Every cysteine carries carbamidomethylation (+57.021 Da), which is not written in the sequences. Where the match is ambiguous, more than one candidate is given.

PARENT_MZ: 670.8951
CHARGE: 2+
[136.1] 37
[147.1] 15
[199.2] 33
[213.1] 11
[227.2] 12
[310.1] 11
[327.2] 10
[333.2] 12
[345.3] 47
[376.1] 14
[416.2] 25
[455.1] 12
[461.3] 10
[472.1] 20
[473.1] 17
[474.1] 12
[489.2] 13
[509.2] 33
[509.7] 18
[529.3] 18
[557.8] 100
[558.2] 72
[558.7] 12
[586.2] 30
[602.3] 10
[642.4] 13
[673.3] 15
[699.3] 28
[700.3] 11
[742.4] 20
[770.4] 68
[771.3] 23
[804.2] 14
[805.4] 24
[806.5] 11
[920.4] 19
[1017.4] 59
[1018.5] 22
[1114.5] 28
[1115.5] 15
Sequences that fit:
* LLPPDYLLAPTK | 0.99
Elemental formula: C65H105N13O17
Matched intensity: 57%
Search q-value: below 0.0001
Protein match: Beta-ketoacyl synthase (Tery_3819, Q10Y11)
Position in protein: 1229-1240
Peak labels:
147.1  y1
345.3  y3
416.2  y4
529.3  y5
642.4  y6
805.4  y7
920.4  y8
1017.4  y9
509.2  y9++
1114.5  y10
557.8  y10++
227.2  b2
699.3  b6
327.2  y3-H2O
199.2  a2
136.1  immonium Y
700.3  b6 isotope
806.5  y7 isotope
1018.5  y9 isotope
1115.5  y10 isotope

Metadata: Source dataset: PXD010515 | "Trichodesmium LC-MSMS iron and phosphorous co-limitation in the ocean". The sample analysed here came from Trichodesmium erythraeum IMS101. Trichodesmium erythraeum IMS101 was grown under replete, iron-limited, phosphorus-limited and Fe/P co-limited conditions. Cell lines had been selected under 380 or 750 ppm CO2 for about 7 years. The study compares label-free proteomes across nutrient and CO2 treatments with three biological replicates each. The sample: strain: IMS101. Peptides were generated by digestion with trypsin. Instrument for these spectra: Orbitrap Fusion. Fragments were measured at unit resolution, so match them within 0.5 m/z.